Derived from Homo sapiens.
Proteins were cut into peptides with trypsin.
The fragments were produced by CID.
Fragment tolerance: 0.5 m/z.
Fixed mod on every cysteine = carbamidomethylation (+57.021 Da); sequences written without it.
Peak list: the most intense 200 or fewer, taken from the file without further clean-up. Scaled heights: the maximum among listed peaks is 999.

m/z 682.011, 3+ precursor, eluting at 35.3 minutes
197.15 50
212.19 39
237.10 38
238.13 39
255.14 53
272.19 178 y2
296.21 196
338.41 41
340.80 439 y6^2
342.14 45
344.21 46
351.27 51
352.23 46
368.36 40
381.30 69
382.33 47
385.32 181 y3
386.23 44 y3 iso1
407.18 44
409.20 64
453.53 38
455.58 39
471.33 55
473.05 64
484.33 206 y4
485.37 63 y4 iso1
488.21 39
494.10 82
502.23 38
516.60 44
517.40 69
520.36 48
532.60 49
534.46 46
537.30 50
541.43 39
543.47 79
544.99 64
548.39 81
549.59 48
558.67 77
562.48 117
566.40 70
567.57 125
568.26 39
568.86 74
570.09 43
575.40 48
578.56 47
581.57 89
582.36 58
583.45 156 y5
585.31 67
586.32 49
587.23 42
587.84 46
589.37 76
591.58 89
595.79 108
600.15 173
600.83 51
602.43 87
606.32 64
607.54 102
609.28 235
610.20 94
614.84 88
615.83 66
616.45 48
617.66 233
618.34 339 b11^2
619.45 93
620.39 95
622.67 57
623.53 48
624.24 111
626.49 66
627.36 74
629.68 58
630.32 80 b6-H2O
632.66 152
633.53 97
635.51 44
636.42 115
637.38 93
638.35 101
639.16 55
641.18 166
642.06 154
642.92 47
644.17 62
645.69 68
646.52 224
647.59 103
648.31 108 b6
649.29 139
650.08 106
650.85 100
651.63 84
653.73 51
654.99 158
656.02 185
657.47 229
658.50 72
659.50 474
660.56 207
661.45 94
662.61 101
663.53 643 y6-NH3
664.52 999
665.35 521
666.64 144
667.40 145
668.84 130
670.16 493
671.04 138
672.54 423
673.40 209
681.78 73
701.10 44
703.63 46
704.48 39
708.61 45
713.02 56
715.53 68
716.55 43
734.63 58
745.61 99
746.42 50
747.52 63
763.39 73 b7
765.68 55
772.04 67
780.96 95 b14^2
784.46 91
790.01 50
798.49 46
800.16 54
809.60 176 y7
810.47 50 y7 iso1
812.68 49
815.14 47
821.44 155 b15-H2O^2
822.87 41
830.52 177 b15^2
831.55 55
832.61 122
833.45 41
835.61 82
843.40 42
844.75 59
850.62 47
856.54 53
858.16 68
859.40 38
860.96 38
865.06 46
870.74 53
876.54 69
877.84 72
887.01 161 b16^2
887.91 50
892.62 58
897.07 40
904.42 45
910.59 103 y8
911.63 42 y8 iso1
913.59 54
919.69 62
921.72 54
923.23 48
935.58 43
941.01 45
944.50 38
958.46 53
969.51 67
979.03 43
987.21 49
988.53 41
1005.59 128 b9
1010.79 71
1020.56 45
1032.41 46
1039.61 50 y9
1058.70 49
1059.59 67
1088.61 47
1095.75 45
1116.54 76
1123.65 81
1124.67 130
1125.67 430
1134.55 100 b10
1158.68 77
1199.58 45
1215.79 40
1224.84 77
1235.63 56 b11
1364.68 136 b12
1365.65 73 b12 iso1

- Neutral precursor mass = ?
  That works out to 2043.011 Da: (m/z − 1.00728) × 3.

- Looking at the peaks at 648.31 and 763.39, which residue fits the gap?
  Gap 115.08: aspartate (D), residue mass 115.03.

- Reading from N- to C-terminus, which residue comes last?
  R (arginine).

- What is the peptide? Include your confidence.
  1) ESKSESDLEETEPVVIPR [high, 99%]

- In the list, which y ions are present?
  y2, y3, y4, y5, y6, y7, y8 and y9.

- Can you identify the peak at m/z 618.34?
  m/z: 618.34 | Ion: b11^2 | Description: the first 11 residues (ESKSESDLEET), charge 2+

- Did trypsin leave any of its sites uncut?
  Yes, 1: after K3.